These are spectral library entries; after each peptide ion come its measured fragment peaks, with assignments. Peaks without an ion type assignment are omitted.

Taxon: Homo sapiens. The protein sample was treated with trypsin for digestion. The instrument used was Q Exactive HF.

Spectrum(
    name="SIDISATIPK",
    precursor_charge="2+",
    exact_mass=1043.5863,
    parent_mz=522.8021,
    mz=[147.113,173.128,187.144,201.123,215.138,226.154,229.117,242.113,244.165,260.123,316.149,357.250,616.364,844.476],
    height=[162,1000,23,242,28,58,62,53,364,26,149,27,117,228],
    assignment=["y_1","a_2","int. TI-CO","b_2","int. TI","y_2-H2O","int. ID","int. SAT-H2O","y_2","int. SAT","b_3","y_3","y_6","y_8"]
)
Conf.: very strong

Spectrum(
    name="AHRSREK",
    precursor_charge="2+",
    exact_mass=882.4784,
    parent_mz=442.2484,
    mz=[147.113,181.108,209.103,347.194,348.179,365.204,373.187,397.725,398.218,406.730,433.241,433.735,519.289,529.286,658.369,675.394,709.389,720.359,737.384,812.449],
    height=[544,186,498,20,89,461,95,21,49,267,43,70,513,39,125,489,1000,21,539,99],
    assignment=["y_1","a_2","b_2","b_3-H2O","b_3-NH3","b_3","int. SRE","y_6-H2O++","y_6-NH3++","y_6++","prec-H2O++","prec-NH3++","y_4","int. RSRE","y_5-NH3","y_5","a_6","b_6-NH3","b_6","y_6"]
)
Conf.: strong

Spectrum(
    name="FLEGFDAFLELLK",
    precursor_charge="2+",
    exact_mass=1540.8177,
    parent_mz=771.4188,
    mz=[147.113,233.165,260.197,261.160,334.141,373.278,390.204,502.323,615.401,762.475,833.516,948.543,1095.599,1152.616,1281.655],
    height=[70,1000,75,380,51,74,66,68,40,50,64,91,73,244,228],
    assignment=["y_1","a_2","y_2","b_2","int. EGF","y_3","b_3","y_4","y_5","y_6","y_7","y_8","y_9","y_10","y_11"]
)
Conf.: very strong

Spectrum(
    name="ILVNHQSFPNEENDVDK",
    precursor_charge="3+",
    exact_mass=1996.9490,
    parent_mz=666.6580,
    mz=[147.113,199.180,227.175,262.140,341.143,351.175,361.210,530.231,560.320,590.275,699.255,719.316,774.427,792.435,848.362,921.486,939.507,962.406,1042.437,1059.456],
    height=[616,842,351,304,174,165,306,235,460,334,175,297,250,417,286,305,309,556,243,1000],
    assignment=["y_1","a_2","b_2","y_2","int. PNE","int. VNH","y_3","y_9++","b_5-NH3","y_5","int. PNEEND","y_6","b_7-H2O","b_7","y_7","b_8-H2O","b_8","y_8","y_9-NH3","y_9"]
)
Conf.: very strong

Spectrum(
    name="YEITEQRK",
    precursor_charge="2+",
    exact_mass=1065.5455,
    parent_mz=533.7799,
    mz=[147.112,187.144,197.128,215.138,265.118,293.113,431.271,443.244,560.315,661.363,757.411,774.445,903.493],
    height=[35,40,43,164,1000,919,229,36,241,907,43,880,213],
    assignment=["y_1","int. IT-CO","int. IT-H2O","int. IT","a_2","b_2","y_3","y_7-H2O++","y_4","y_5","y_6-NH3","y_6","y_7"]
)
Conf.: very strong